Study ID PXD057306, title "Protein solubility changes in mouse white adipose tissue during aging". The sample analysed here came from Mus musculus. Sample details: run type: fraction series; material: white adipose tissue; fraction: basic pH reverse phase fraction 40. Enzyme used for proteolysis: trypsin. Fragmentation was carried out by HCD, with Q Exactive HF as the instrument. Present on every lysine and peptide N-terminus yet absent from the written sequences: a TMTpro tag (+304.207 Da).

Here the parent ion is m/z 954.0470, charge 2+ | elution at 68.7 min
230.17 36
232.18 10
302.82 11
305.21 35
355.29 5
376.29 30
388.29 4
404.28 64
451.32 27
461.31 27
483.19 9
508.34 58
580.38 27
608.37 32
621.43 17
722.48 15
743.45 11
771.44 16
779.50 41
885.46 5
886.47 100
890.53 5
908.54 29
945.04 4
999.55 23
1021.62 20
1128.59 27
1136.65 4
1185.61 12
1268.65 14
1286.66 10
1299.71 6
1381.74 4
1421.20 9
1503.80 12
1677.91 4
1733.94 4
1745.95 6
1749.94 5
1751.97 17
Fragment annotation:
mz,ion
451.32,y1
508.34,y2
621.43,y3
722.48,y4
779.50,y5
908.54,y6
1021.62,y7
1136.65,y8
1299.71,y9
1503.80,y11
404.28,b1
461.31,b2
608.37,b3
771.44,b4
886.47,b5
999.55,b6
1128.59,b7
1185.61,b8
1286.66,b9
890.53,y6-H2O
1268.65,b9-H2O
1381.74,b10-H2O
376.29,a1
580.38,a3
743.45,a4
945.04,precursor-H2O++
483.19,int GFYD
305.21,whole tag
Match: VGFYDIEGTLGK
Posterior probability: 99%
Could also be: none in contention
Modifications: only the fixed ones; Error: +5.1 ppm; Bond coverage: 11 of 11; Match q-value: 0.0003; Source protein: Serine/threonine-protein kinase SIK2 (Sik2, Q8CFH6); Location: 17-28; Species: Mus musculus